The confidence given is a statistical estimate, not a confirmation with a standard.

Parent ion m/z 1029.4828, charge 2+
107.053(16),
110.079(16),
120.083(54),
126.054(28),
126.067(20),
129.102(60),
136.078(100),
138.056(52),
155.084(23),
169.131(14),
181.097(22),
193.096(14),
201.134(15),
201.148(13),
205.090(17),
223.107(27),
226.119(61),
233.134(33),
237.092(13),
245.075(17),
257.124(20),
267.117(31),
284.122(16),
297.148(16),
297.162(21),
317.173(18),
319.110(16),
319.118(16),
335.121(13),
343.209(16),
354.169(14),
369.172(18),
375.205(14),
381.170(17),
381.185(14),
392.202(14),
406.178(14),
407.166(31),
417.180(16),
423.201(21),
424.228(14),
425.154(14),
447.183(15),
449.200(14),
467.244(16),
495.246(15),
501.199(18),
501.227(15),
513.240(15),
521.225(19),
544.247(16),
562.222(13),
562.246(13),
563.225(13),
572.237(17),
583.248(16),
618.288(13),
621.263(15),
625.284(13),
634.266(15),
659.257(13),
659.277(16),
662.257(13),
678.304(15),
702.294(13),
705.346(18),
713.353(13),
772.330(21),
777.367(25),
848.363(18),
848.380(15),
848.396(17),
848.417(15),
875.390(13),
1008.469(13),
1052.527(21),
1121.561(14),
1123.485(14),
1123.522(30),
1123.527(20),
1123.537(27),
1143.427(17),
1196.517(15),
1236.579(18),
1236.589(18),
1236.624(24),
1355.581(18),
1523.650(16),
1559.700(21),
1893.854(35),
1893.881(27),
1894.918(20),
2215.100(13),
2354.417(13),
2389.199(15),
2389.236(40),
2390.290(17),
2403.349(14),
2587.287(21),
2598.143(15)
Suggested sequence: YPPGEYDLAGFAVGAMERD
Probability correct: 90%
PTMs: none
Molecular formula: C92H132N22O30S
Mass error: +15.1 ppm
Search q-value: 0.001
Taxon: Homo sapiens
Fragment ions: y5 (621.263), y6 (678.304), y7 (777.367), y8 (848.396), y11 (1123.522), y11^2 (562.246), y12 (1236.589), y18 (1894.918), b5 (544.247), a2 (233.134), immonium F (120.083), immonium Y (136.078)

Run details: The sample comes from Homo sapiens. Sample details: run type: fraction series; strain: IHW09090; material: HLA-homozygous B lymphoblastoid cells; medium: RPMI with 15% fetal bovine serum and sodium pyruvate; extract: HLA-DQ-bound peptides (SPVL3 antibody affinity eluate); fraction: RP-HPLC fraction 25. Digestion: none; peptides measured without protease treatment. Instrument = TripleTOF 5600.